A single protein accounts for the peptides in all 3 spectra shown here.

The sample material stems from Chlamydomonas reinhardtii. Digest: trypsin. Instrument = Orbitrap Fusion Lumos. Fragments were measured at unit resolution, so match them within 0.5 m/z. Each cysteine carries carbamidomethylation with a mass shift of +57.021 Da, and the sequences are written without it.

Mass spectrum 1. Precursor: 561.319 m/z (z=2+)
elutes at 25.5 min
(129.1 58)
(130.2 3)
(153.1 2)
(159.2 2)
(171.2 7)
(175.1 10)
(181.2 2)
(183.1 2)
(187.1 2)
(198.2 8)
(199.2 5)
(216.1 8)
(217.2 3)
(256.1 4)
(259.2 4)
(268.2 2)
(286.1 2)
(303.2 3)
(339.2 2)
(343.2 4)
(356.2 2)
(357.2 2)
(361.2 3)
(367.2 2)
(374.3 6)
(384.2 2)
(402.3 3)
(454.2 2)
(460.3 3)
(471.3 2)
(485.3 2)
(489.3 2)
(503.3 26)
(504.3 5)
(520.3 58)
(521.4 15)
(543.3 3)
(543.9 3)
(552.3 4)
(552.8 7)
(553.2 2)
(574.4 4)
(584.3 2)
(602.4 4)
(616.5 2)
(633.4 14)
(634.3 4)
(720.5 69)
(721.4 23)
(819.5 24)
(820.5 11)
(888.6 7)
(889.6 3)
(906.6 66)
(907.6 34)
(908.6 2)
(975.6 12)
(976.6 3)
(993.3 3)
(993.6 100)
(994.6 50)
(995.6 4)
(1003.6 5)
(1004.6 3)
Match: KSSVSIPFTR
Posterior probability: 0.99
Peak annotations:
| m/z | ion |
|---|---|
| 175.1 | y1 |
| 520.3 | y4 |
| 633.4 | y5 |
| 720.5 | y6 |
| 819.5 | y7 |
| 906.6 | y8 |
| 993.6 | y9 |
| 216.1 | b2 |
| 303.2 | b3 |
| 402.3 | b4 |
| 489.3 | b5 |
| 602.4 | b6 |
| 259.2 | y2-NH3 |
| 503.3 | y4-NH3 |
| 616.5 | y5-NH3 |
| 888.6 | y8-H2O |
| 975.6 | y9-H2O |
| 198.2 | b2-H2O |
| 286.1 | b3-NH3 |
| 384.2 | b4-H2O |
| 471.3 | b5-H2O |
| 584.3 | b6-H2O |
| 374.3 | a4 |
| 574.4 | a6 |
| 552.3 | precursor-H2O++ |
| 504.3 | y4-NH3 isotope |
| 521.4 | y4 isotope |
| 634.3 | y5 isotope |
| 721.4 | y6 isotope |
| 820.5 | y7 isotope |
| 907.6 | y8 isotope |
| 994.6 | y9 isotope |

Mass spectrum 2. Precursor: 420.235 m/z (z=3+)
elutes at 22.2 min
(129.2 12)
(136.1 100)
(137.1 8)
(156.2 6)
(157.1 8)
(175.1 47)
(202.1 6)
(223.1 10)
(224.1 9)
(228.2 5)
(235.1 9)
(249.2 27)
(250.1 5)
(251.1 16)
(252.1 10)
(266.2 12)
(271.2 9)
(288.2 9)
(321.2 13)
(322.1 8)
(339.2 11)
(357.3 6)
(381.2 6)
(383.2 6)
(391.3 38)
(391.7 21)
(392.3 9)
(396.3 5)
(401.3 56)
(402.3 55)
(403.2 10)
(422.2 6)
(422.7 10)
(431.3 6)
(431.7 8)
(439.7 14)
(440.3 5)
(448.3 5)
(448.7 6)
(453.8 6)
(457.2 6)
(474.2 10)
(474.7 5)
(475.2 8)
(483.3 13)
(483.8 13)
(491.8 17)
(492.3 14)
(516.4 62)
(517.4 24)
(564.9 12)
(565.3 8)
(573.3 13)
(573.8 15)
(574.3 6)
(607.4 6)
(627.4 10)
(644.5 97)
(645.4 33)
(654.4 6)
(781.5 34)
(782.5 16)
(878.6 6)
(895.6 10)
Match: IYSNHKDILR
Posterior probability: 0.99
Peak annotations:
| m/z | ion |
|---|---|
| 175.1 | y1 |
| 288.2 | y2 |
| 401.3 | y3 |
| 516.4 | y4 |
| 644.5 | y5 |
| 781.5 | y6 |
| 391.3 | y6++ |
| 895.6 | y7 |
| 448.3 | y7++ |
| 491.8 | y8++ |
| 573.8 | y9++ |
| 157.1 | y1-H2O |
| 271.2 | y2-NH3 |
| 627.4 | y5-NH3 |
| 249.2 | a2 |
| 136.1 | immonium Y |
| 517.4 | y4 isotope |
| 645.4 | y5 isotope |
| 782.5 | y6 isotope |

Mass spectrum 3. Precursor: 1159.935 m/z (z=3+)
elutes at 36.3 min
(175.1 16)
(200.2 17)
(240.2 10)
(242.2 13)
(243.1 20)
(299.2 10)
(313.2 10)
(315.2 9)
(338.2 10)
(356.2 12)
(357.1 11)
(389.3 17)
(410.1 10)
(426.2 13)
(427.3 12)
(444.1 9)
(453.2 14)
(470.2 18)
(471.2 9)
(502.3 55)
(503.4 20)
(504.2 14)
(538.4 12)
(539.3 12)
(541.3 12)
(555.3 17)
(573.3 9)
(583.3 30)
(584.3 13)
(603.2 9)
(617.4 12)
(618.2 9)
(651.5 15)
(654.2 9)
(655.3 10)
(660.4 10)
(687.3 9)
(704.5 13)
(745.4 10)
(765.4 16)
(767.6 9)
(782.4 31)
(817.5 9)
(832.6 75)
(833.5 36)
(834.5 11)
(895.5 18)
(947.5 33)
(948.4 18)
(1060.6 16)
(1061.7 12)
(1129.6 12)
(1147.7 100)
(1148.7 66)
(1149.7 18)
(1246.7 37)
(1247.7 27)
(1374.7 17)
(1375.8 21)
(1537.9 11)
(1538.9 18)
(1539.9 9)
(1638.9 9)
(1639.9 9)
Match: LNQNIAQILEQEGFIQTYQVSLDSQDLTIR
Posterior probability: 0.99
Peak annotations:
| m/z | ion |
|---|---|
| 175.1 | y1 |
| 389.3 | y3 |
| 502.3 | y4 |
| 617.4 | y5 |
| 745.4 | y6 |
| 832.6 | y7 |
| 947.5 | y8 |
| 1060.6 | y9 |
| 1147.7 | y10 |
| 1246.7 | y11 |
| 1374.7 | y12 |
| 1537.9 | y13 |
| 1638.9 | y14 |
| 356.2 | b3 |
| 470.2 | b4 |
| 583.3 | b5 |
| 654.2 | b6 |
| 782.4 | b7 |
| 895.5 | b8 |
| 1129.6 | y10-H2O |
| 338.2 | b3-H2O |
| 453.2 | b4-NH3 |
| 765.4 | b7-NH3 |
| 200.2 | a2 |
| 555.3 | a5 |
| 503.4 | y4 isotope |
| 584.3 | b5 isotope |
| 833.5 | y7 isotope |
| 948.4 | y8 isotope |
| 1061.7 | y9 isotope |
| 1148.7 | y10 isotope |
| 1639.9 | y14 isotope |

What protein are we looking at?
Small ribosomal subunit protein uS8c (rps8, P59775).

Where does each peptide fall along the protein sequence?
KSSVSIPFTR (26-35), LNQNIAQILEQEGFIQTYQVSLDSQDLTIR (36-65), IYSNHKDILR (96-105).

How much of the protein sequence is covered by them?
50 of 141 residues (35%).